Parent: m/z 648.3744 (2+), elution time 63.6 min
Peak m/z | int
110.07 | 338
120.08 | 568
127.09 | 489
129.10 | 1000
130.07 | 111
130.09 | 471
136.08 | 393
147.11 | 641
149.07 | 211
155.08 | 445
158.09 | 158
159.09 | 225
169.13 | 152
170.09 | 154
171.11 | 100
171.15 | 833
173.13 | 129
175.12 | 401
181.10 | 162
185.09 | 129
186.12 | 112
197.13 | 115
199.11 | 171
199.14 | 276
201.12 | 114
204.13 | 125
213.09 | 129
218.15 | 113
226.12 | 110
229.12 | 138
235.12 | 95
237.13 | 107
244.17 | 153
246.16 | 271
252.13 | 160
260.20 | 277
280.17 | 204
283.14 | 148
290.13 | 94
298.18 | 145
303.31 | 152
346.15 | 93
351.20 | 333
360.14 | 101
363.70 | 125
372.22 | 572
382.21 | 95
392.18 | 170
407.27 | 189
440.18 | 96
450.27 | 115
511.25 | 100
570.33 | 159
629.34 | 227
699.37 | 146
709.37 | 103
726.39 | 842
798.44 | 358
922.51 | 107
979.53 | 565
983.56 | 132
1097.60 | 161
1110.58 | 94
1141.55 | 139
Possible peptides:
1) VVNGKVEYFLK: confident, 99%
PTMs: none; Theoretical neutral mass: 1294.7285 Da; Backbone bonds with an ion: 8 of 10; Measured neutral mass: 1294.734 Da
Ions assigned:
  129.10 y1-H2O
  171.15 a2
  147.11 y1
  120.08 immonium F
  130.09 y1-NH3
  136.08 immonium Y
  798.44 y6
  260.20 y2
  199.14 b2
  407.27 y3
  392.18 int VEY
  1097.60 y9
  570.33 y4
  699.37 y5
  983.56 y8
  440.18 int EYF
Apparently also in the isolation window: WMGPVPPTANAR (2+), giving y1 175.12, y2 246.16, y6 629.34, y7 726.39, y9 922.51, y10 979.53, y11 1110.58

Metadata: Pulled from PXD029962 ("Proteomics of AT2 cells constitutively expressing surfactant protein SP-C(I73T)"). The sample is from Mus musculus. Conditions of this sample: strain: C57BL/6J; material: isolated lung alveolar type 2 cells; genotype: Sftpc I73T knock-in (I73T/CreERT). The protease here was trypsin. Instrument: Q Exactive HF, HCD.